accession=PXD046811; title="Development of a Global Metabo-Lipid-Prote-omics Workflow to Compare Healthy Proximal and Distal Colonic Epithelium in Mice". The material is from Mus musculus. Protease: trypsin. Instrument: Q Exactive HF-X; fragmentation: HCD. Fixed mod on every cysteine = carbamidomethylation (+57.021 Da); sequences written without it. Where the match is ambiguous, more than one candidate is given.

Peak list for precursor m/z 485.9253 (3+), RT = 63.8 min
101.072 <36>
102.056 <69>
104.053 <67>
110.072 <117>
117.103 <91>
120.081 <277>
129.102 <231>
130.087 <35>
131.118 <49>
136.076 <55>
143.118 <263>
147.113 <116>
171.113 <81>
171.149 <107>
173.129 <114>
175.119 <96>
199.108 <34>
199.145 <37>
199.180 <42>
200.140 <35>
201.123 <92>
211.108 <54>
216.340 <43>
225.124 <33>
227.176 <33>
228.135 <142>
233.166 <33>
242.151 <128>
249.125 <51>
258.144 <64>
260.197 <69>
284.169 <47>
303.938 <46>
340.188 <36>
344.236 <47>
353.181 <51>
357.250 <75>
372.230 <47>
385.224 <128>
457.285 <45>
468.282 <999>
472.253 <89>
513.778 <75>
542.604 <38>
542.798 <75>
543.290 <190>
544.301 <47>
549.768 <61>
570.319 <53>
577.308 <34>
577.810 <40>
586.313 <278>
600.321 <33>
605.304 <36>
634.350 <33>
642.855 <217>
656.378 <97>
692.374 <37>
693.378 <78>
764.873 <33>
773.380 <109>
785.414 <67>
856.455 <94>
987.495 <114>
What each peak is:
101.072  Imm-Q
102.056  Imm-E
104.053  Imm-M
110.072  Imm-H
129.102  y1-H2O
130.087  y1-NH3
147.113  y1
200.140  a2
211.108  b2-NH3
228.135  b2
284.169  y2
472.253  y4
543.290  y5
549.768  y10-NH3 2+
600.321  b5
656.378  y6
785.414  y7
856.455  y8
987.495  y9
Top hit: VQLQMAELATSHK
Probability: 99%
Molecular formula: C62H106N18O20S | Precursor mass error: -0.7 ppm | Intensity explained: 28% | Bond coverage: 9 of 12 | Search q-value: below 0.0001 | Neutral mass: 1454.754 Da